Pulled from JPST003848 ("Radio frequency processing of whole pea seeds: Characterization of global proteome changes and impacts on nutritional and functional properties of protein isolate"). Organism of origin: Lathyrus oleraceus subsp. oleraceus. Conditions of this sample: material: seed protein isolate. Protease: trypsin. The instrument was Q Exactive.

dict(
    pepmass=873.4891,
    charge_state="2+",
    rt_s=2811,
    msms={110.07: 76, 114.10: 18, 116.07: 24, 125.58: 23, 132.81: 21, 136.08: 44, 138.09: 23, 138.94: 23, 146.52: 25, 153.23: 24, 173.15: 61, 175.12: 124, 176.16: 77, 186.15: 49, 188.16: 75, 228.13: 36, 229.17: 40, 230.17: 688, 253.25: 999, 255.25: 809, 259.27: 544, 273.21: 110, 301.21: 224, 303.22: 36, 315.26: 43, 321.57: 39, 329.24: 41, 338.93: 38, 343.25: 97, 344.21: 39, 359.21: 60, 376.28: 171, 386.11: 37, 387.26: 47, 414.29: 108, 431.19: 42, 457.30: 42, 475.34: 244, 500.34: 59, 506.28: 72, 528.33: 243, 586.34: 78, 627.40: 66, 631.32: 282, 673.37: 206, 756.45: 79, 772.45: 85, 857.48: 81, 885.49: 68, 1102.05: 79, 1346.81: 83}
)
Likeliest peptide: [+229.1629]-ALNVEESPSDVK[+229.1629]
P(correct): 99%
Modifications: a TMT 6/10/11-plex tag on the N-terminus and a TMT 6/10/11-plex tag on K12; Elemental formula: C70[13C]8H130N16[15N]2O26; Precursor error: +1.4 ppm; Bonds covered: 8 of 11; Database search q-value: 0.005; Organism: Pisum sativum
Fragment assignments: y1+ = 376.28 | y2+ = 475.34 | b1+ = 301.21 | b2+ = 414.29 | b3+ = 528.33 | b4+ = 627.40 | b5+ = 756.45 | b6+ = 885.49 | a1+ = 273.21 | a3+ = 500.34 | whole tag = 230.17